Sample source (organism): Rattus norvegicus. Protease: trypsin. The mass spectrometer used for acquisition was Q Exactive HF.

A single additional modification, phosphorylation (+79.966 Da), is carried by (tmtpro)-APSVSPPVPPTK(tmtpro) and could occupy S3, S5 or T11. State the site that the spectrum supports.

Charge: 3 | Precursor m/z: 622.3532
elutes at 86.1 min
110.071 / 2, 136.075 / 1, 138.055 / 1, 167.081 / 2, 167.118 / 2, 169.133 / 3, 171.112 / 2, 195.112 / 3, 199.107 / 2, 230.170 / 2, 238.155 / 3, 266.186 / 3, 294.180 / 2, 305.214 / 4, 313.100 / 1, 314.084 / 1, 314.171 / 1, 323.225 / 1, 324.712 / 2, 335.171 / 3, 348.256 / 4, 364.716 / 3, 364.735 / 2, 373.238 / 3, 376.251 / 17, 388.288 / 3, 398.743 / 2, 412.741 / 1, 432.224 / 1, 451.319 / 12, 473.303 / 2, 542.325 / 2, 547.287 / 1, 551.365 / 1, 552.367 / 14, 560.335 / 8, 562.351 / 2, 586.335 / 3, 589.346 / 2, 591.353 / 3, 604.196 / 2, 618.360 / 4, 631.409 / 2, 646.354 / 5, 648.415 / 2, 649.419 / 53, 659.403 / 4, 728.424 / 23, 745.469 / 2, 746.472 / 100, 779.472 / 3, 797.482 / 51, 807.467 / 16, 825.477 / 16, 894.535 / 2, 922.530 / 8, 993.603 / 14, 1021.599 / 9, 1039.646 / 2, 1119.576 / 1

The peptide is (tmtpro)-APSVS(ph)PPVPPTK(tmtpro); the site is S5. Putting the modification on S5 matches b3 at 560.335 and b4 at 659.403; putting it on S3 does not. The ion evidence from y2 at 552.367, y3 at 649.419 and y4 at 746.472 matches a modified S5 and not a modification on T11.

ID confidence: 99%
Annotated peaks: {"451.319": "y1", "552.367": "y2", "649.419": "y3", "746.472": "y4", "1039.646": "y7", "376.251": "b1", "473.303": "b2", "560.335": "b3", "659.403": "b4", "1119.576": "b8", "631.409": "y3-H2O", "364.735": "y4-H2O^2", "542.325": "b3-H2O", "728.424": "b5-H3PO4", "825.477": "b6-H3PO4", "922.530": "b7-H3PO4", "1021.599": "b8-H3PO4", "348.256": "a1", "167.118": "PP-CO internal", "171.112": "PT-CO internal", "195.112": "PP internal", "199.107": "PT internal", "294.180": "PPV internal", "305.214": "intact tag"}